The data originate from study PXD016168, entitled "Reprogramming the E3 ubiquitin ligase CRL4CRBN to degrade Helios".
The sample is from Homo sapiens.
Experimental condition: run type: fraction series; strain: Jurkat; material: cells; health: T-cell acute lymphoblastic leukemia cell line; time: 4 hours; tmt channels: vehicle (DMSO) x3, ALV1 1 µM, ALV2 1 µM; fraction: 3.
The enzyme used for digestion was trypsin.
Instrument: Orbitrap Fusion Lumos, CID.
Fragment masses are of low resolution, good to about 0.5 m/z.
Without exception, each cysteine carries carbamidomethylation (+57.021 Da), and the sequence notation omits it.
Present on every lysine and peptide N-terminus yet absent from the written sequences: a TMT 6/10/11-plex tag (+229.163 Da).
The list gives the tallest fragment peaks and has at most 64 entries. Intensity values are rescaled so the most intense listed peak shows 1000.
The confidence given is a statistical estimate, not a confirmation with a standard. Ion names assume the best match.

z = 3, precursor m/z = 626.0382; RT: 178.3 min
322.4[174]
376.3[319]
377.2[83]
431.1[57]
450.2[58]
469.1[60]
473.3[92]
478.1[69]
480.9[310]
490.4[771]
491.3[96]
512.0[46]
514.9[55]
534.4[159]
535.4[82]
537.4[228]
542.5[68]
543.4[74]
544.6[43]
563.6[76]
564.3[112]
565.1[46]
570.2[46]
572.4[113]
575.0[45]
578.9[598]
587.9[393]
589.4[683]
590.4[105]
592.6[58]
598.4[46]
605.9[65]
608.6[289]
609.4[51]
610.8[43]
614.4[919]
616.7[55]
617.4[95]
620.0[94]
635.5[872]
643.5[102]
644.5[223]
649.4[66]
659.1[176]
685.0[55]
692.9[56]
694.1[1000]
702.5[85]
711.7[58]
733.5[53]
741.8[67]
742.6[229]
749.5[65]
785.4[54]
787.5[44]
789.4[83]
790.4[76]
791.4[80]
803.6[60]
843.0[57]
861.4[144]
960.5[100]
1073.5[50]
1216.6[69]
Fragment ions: 694.1 (b10^2+); 635.5 (b9-H2O^2+); 490.4 (y2); 589.4 (y3); 578.9 (b8-H2O^2+); 587.9 (b8^2+); 376.3 (y1); 480.9 (b6^2+); 537.4 (b7^2+); 644.5 (b9^2+); 861.4 (b5); 572.4 (y8^2+ or y3-NH3); 590.4 (y3 isotope); 960.5 (b6); 491.3 (y2 isotope); 620.0 (parent-H2O^3+); 473.3 (y2-NH3); 702.5 (y4); 377.2 (y1 isotope); 803.6 (y5); 685.0 (b10-H2O^2+); 785.4 (y5-H2O); 733.5 (b4); 1073.5 (b7)
Best candidate: CITEQVLTLVNK
Reliability: firm, 99%
Monoisotopic mass: 1875.0905 Da | Error: +1.2 ppm | Share of listed intensity explained: 62% | Bond coverage: 8 of 11 | Taxon: Homo sapiens | Termini: one end was not made by the enzyme